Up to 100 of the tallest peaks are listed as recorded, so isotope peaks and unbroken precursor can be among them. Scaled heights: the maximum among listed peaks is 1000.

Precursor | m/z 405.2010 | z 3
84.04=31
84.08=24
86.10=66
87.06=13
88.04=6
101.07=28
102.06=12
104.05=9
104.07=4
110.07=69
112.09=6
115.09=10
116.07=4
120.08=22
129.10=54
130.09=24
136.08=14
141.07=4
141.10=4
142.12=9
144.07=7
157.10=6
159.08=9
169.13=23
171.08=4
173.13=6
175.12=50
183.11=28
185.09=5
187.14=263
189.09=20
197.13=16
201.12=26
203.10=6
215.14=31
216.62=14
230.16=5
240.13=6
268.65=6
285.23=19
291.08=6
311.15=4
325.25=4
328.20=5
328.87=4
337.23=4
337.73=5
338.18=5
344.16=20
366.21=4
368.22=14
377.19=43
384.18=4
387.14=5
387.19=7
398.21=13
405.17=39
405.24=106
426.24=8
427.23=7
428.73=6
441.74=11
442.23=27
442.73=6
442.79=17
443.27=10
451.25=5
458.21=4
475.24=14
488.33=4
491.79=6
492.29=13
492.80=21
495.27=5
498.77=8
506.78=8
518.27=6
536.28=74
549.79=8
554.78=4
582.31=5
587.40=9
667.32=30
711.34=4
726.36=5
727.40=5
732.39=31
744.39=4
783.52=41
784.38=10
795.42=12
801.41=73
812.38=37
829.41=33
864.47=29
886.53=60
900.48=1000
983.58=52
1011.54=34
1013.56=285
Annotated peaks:
84.04,Imm-E-H2O
84.08,Imm-K-NH3
102.06,Imm-E
104.05,Imm-M
112.09,Imm-R-NH3
136.08,Imm-Y
175.12,y1
185.09,b2-H2O
203.10,b2
268.65,y4^2
338.18,y2
398.21,y6^2
518.27,y4-H2O
536.28,y4
667.32,y5
795.42,y6
First choice: TTSEKMPTYR
Estimated probability: 90%
Competing matches: none
Modified residues: none
Chemical formula: C51H84N14O18S
Calculated mass: 1212.5809 Da
Precursor mass error: +0.2 ppm
Share of listed intensity explained: 9%
Taxon: Homo sapiens
Order taken from the database: S3-E4, P7-T8

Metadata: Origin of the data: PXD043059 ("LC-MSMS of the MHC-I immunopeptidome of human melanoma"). Material from Homo sapiens was analysed. Sample conditions: extract: MHC class I immunoprecipitated peptides. Sample preparation did not include digestion with a protease. The mass spectrometer used for acquisition was orbitrap.